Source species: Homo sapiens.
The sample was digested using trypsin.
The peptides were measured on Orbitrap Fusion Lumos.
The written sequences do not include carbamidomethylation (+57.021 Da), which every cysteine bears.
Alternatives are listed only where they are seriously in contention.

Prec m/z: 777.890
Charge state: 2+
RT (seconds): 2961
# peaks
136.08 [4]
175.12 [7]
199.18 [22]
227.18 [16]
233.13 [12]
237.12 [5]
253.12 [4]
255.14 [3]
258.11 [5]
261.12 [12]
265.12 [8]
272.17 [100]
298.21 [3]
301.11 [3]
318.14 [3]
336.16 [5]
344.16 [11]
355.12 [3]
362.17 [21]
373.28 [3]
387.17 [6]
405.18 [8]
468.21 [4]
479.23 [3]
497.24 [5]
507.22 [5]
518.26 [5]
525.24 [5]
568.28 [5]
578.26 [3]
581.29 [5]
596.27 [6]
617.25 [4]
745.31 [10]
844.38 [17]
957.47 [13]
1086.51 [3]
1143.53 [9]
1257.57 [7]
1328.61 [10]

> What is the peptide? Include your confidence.
ILANGEIVQDDDPR (confidence 99%)

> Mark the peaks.
175.12,y1
272.17,y2
617.25,y5
745.31,y6
844.38,y7
957.47,y8
479.23,y8(2+)
1086.51,y9
1143.53,y10
1257.57,y11
1328.61,y12
227.18,b2
298.21,b3
255.14,y2-NH3
581.29,b6-NH3
199.18,a2
301.11,int(NGE)

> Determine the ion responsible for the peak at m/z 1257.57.
It is y11 at m/z 1257.57: the last 11 residues (NGEIVQDDDPR), charge 1+.

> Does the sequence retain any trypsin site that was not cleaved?
No site was missed.